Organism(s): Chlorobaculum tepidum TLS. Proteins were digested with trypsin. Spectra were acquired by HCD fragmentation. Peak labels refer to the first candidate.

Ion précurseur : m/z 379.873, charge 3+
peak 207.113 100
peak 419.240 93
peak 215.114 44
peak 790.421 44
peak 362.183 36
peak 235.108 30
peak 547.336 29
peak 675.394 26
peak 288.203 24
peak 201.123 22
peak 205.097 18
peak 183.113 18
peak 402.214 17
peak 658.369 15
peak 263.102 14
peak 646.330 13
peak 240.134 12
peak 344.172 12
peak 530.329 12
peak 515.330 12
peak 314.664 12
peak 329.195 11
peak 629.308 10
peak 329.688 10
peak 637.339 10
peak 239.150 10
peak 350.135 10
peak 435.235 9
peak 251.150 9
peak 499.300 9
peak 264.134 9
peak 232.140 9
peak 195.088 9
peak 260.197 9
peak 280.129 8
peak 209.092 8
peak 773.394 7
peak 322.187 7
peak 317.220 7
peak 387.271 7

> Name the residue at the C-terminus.
It is arginine (R).

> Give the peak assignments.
[(322.19, "y2"), (419.24, "y3"), (547.34, "y4"), (675.39, "y5"), (790.42, "y6"), (201.12, "b2"), (402.21, "y3-NH3"), (658.37, "y5-NH3"), (329.69, "y5-NH3++"), (773.39, "y6-NH3"), (183.11, "b2-H2O"), (350.14, "internal SFD")]

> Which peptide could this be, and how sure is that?
ISFDQKPFR, 0.99

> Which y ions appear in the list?
y2, y3, y4, y5 and y6.

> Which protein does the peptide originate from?
Tryptophan synthase beta chain (trpB-2, Q8KFX8), residues 163 to 171.